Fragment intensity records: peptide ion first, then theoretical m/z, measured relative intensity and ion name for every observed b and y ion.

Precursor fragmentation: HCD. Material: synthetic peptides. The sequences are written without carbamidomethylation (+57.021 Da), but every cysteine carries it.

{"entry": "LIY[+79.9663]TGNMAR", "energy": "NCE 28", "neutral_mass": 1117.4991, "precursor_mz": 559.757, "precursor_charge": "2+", "Mz": [175.119, 227.175, 246.156, 377.197, 470.205, 491.239, 503.215, 548.261, 571.253, 649.309, 892.338, 1005.422], "i": [4, 17, 3, 2, 12, 2, 27, 13, 2, 28, 100, 9], "label": ["y1", "b2", "y2", "y3", "b3", "y4", "y8++", "y5", "b4", "y6", "y7", "y8"]}

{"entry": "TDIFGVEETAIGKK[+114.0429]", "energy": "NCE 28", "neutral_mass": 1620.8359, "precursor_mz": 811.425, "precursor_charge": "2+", "Mz": [217.082, 261.156, 330.166, 389.251, 446.272, 477.234, 534.256, 544.801, 559.356, 573.312, 630.393, 633.324, 646.846, 703.388, 731.441, 760.901, 762.367, 860.484, 891.409, 989.526, 992.457, 1063.494, 1088.595, 1145.616, 1176.578, 1233.600, 1292.684, 1361.695, 1405.769], "i": [24, 31, 60, 17, 98, 11, 19, 1, 31, 3, 25, 22, 30, 18, 34, 2, 8, 38, 8, 100, 5, 8, 27, 95, 7, 2, 47, 1, 3], "label": ["b2", "y1", "b3", "y2", "y3", "b4", "b5", "y9++", "y4", "y10++", "y5", "b6", "y11++", "y12++", "y6", "y13++", "b7", "y7", "b8", "y8", "b9", "b10", "y9", "y10", "b11", "b12", "y11", "b13", "y12"]}

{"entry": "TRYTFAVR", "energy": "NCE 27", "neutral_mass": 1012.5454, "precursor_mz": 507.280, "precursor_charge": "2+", "Mz": [175.119, 258.156, 274.187, 345.224, 370.690, 421.219, 456.756, 492.293, 522.267, 593.341, 669.336, 740.373, 756.404, 839.441], "i": [100, 20, 3, 8, 9, 4, 14, 17, 3, 22, 11, 55, 90, 82], "label": ["y1", "b2", "y2", "y3", "b6++", "b3", "y7++", "y4", "b4", "y5", "b5", "b6", "y6", "b7"]}

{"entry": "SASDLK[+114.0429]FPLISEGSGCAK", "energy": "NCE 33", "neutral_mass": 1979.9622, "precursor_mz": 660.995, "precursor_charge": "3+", "Mz": [147.113, 159.076, 218.150, 246.108, 361.135, 378.181, 435.202, 474.219, 480.743, 522.234, 559.779, 579.255, 633.313, 708.298, 716.357, 795.330, 802.402, 863.426, 908.414, 1021.498, 1073.563, 1118.551, 1265.620], "i": [4, 23, 4, 4, 12, 6, 11, 7, 3, 11, 8, 54, 2, 24, 7, 100, 2, 16, 35, 9, 21, 33, 8], "label": ["y1", "b2", "y2", "b3", "b4", "y3", "y4", "b5", "b8++", "y5", "y11++", "y6", "y12++", "y7", "b6", "y8", "b15++", "b7", "y9", "y10", "b9", "y11", "y12"]}